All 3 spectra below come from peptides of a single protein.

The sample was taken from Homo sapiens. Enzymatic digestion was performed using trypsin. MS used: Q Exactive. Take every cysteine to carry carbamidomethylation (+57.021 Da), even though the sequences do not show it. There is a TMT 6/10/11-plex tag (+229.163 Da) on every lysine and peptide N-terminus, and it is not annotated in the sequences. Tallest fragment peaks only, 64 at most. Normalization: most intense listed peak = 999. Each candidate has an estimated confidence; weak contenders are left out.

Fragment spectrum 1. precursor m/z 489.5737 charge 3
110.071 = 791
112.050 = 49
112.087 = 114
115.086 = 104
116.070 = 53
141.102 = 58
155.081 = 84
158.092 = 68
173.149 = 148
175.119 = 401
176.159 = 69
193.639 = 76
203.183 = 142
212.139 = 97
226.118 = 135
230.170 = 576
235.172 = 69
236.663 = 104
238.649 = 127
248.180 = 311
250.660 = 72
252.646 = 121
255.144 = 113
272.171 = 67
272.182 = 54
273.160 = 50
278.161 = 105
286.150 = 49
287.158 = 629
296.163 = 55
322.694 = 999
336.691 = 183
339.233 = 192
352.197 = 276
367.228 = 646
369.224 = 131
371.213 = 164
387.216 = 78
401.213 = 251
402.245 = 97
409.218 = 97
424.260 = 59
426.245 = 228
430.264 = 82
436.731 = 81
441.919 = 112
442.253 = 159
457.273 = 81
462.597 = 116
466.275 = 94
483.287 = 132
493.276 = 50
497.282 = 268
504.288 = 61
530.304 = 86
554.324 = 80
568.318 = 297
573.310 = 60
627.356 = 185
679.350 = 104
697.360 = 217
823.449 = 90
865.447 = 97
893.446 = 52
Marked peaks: y1 +R (175.12) | y2 +P (272.17) | y3 +P (369.22) | y4 +G (426.25) | y5 +A (497.28) | y6 +A (568.32) | y7 +E (697.36) | b1 +H (367.23) | b2 +H (504.29) | b2++ (252.65) | y1-NH3 (158.09) | y2-NH3 (255.14) | y3-NH3 (352.20) | y4-NH3 (409.22) | y7-H2O (679.35) | y9-H3PO4 (865.45) | b3-H3PO4 (573.31) | b3-H3PO4++ (287.16) | b4-H3PO4++ (336.69) | b5-H3PO4++ (401.21) | b6-H3PO4++ (436.73) | a1 (339.23) | int(GP) (155.08) | int(AGP) (226.12) | H immonium (110.07) | R-NH3 immonium (112.09) | tag ion (230.17)
Ranked matches:
#1 HHS(+79.97)VEAAGPPR 99%

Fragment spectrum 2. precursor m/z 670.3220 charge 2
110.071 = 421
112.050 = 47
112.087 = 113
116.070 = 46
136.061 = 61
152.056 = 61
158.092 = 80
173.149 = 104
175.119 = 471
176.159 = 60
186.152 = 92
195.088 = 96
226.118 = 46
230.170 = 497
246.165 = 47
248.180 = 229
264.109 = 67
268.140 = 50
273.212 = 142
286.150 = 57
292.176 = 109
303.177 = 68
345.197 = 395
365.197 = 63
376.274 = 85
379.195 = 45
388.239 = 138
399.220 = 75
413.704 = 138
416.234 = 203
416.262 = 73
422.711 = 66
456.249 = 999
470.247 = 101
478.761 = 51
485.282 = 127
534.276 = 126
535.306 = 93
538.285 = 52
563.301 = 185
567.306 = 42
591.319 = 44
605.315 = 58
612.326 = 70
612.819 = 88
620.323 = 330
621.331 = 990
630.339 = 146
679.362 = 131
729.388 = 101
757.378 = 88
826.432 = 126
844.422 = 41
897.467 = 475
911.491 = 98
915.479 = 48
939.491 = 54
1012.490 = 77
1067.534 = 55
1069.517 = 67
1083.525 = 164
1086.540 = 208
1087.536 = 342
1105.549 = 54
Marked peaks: y1 +R (175.12) | y2 +Q (303.18) | y3 +L (416.26) | b1 +D (345.20) | b2 +A (416.23) | b3 +F (563.30) | b4 +G (620.32) | b5 +H (757.38) | b5++ (379.20) | y1-NH3 (158.09) | y2-NH3 (286.15) | y4-H3PO4 (485.28) | y6-H3PO4 (679.36) | y7-H3PO4 (826.43) | y8-H3PO4 (897.47) | b6-H3PO4++ (413.70) | b7-H3PO4 (939.49) | b7-H3PO4++ (470.25) | b8-H3PO4++ (534.28) | a2 (388.24) | a3 (535.31) | a5 (729.39) | precursor-H3PO4++ (621.33) | int(GH) (195.09) | H immonium (110.07) | R-NH3 immonium (112.09) | tag ion (230.17)
Ranked matches:
#1 DAFGHS(+79.97)LQR 99%

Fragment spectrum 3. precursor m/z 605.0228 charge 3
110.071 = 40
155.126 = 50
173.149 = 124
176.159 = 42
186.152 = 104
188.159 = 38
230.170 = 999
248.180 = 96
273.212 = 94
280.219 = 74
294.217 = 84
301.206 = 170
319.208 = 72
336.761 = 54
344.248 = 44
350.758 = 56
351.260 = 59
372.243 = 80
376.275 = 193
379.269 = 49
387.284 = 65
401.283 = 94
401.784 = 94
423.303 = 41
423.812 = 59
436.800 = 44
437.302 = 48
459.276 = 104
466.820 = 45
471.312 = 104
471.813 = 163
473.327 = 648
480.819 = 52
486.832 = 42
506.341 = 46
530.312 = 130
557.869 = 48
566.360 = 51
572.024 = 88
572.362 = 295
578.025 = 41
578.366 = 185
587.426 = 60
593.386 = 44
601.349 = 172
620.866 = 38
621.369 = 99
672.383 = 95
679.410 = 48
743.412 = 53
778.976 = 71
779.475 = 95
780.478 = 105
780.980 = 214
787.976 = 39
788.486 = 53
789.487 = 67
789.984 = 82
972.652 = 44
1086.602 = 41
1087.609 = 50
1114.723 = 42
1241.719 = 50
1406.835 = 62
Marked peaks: y1 +K (376.28) | y3++ +LK (423.81) | b1 +A (301.21) | b2 +A (372.24) | b3 +S (459.28) | b4 +A (530.31) | b5 +A (601.35) | b6 +A (672.38) | y5-H3PO4 (972.65) | y5-H3PO4++ (486.83) | y7-H3PO4 (1114.72) | y7-H3PO4++ (557.87) | y8-H3PO4++ (593.39) | a1 (273.21) | a2 (344.25) | precursor-H3PO4+++ (572.36) | tag ion (230.17)
Ranked matches:
#1 AASAAAAGS(+79.97)LKK 99%

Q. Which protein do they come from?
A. Protein ELFN1 (ELFN1, P0C7U0).

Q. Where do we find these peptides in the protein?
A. AASAAAAGSLKK (453-464), DAFGHSLQR (618-626), HHSVEAAGPPR (627-637).

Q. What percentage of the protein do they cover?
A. 32 of 828 amino acid residues (4%).